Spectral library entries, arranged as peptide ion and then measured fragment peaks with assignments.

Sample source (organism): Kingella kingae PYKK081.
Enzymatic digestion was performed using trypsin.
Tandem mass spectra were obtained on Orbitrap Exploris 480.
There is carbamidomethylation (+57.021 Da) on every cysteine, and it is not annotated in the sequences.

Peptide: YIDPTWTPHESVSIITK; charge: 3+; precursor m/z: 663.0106
	120.081:10
	129.102:11 y1-H2O
	130.066:4
	130.087:7 y1-NH3
	136.076:100 imm(Y)
	141.103:6
	147.113:12 y1
	159.092:15 imm(W)
	169.097:7
	171.114:7 internal PT-CO
	185.093:6
	186.089:5
	199.108:7 internal PT
	218.150:10
	226.119:6
	228.328:14
	233.165:4
	248.160:18 y2
	249.160:83 a2
	261.161:4
	277.155:12 b2
	289.187:7
	296.125:6 internal DPT-H2O
	314.136:7 internal DPT
	345.214:8
	361.245:4 y3
	367.184:7
	375.204:13
	392.184:7 b3
	403.230:13
	404.193:4
	418.242:4
	446.238:11
	482.208:5
	489.275:5
	492.760:4
	516.314:4
	517.278:6
	560.307:4
	601.264:9
	604.311:6
	688.364:11
	699.383:4 y12(2+)
	699.878:4
	703.385:6
	745.386:15
	746.388:16
	747.447:6 y7
	750.380:5
	774.422:12
	816.421:21
	863.465:9
	876.510:6 y8
	887.469:4
	888.464:4
	984.511:15
	1002.544:4
	1013.566:15 y9
	1041.536:12
	1110.614:79 y10
	1113.585:4
	1211.672:14 y11
	1595.845:31 y14
	1710.872:7 y15
Probability correct: 0.99

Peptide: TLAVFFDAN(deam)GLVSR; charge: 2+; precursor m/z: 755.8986
	120.081:17 imm(F)
	136.076:16
	143.117:11 internal AV-CO
	147.113:11
	159.092:20
	159.113:10 internal VS-CO
	171.114:9 internal AV
	187.108:11 internal VS
	187.144:44 a2
	215.139:59 b2
	228.336:71
	286.177:67 b3
	289.187:8
	385.242:12 b4
	531.326:34 y5
	646.357:12 y6
	692.079:8
	717.391:33 y7
	832.418:31 y8
	864.035:7
	921.579:7
	978.501:20
	979.491:53 y9
	1125.568:13
	1126.553:100 y10
	1225.629:33 y11
	1296.665:19 y12
	1806.203:8
	2050.311:8
Probability correct: 0.99

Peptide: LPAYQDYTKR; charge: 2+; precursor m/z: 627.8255
	133.086:20
	136.076:6 imm(Y)
	141.103:13 internal PA-CO
	158.740:4
	169.098:15 internal PA
	175.120:10 y1
	177.113:7
	183.150:11 a2
	211.145:9 b2
	216.121:4
	228.328:52
	259.146:6
	282.183:7 b3
	297.996:4
	332.164:9 internal PAY
	446.685:4
	478.047:4
	522.764:6 y8(2+)
	523.272:5
	567.321:8 y4
	682.353:12 y5
	810.407:32 y6
	973.473:47 y7
	1044.512:48 y8
	1141.565:100 y9
	1142.539:7
	1162.561:4
Probability correct: 0.99

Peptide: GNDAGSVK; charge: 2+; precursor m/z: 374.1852
	127.051:45
	129.102:10 y1-H2O
	130.086:16 y1-NH3
	147.113:35 y1
	155.045:27 b2-NH3
	172.072:14 b2
	193.774:14
	228.312:93
	228.344:94
	235.605:11
	246.181:15 y2
	288.010:19
	313.116:39
	333.215:11 y3
	356.068:100
	372.230:12
	390.233:64 y4
	461.273:48 y5
	576.300:64 y6
	614.292:13
	622.624:11
Probability correct: 0.99

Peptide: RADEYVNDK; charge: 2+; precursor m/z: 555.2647
	129.102:18 y1-H2O
	130.086:20 y1-NH3
	136.076:7 imm(Y)
	147.113:21 y1
	202.083:4 internal ND-CO
	226.119:5
	228.313:9
	228.344:14
	230.079:4 internal ND
	244.091:3
	244.131:4 y2-H2O
	245.116:4 y2-NH3
	249.950:3
	262.140:24 y2
	323.135:4
	343.174:12 b3
	359.156:7 y3-NH3
	376.183:14 y3
	416.572:3
	448.486:4
	452.691:4
	453.121:4
	466.708:10
	472.215:17 b4
	486.031:4
	491.667:5
	506.683:4
	607.287:7 a5
	635.280:40 b5
	706.353:34 a6
	717.323:4 b6-NH3
	734.351:30 b6
	767.378:4
	820.401:6 a7
	848.390:19 b7
	934.380:50
	963.419:31 b8
	981.432:5
	1092.499:14
	1109.521:100 parent
Probability correct: 0.99

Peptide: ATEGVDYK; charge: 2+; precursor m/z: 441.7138
	123.117:3
	127.087:18
	128.107:3
	129.102:33 y1-H2O
	130.050:2
	130.086:13 y1-NH3
	136.076:32 imm(Y)
	140.071:2
	140.143:11
	145.097:63 a2
	147.113:33 y1
	155.082:27 b2-H2O
	157.097:3 internal GV
	159.077:2 internal EG-CO
	168.065:3
	173.092:37 b2
	175.119:2
	184.170:7
	185.093:4
	187.072:7 internal EG
	189.087:4
	200.139:2
	203.103:20 internal TE-CO
	213.087:7 internal TE-H2O
	215.103:2 internal VD
	223.108:2
	228.328:33
	231.098:14 internal TE
	237.123:7
	240.135:8
	247.146:2
	251.103:8
	258.172:4
	268.130:6 internal EGV-H2O
	272.124:15 internal GVD
	284.125:6 b3-H2O
	286.141:4 internal EGV
	288.121:3 internal TEG
	292.165:8 y2-H2O
	298.106:3
	310.177:100 y2
	337.154:2
	355.161:2
	369.177:2
	380.280:3
	383.158:12
	401.169:10 internal EGVD
	406.198:2 y7(2+)
	407.191:8 y3-H2O
	425.204:33 y3
	435.190:3 internal GVDY
	494.191:3
	500.211:2
	502.220:4
	524.275:6 y4
	536.231:2
	555.235:2 b6-H2O
	563.283:3 y5-H2O
	581.294:79 y5
	692.325:25 y6-H2O
	710.335:64 y6
	793.381:4 y7-H2O
	811.387:19 y7
	821.372:6
Probability correct: 0.99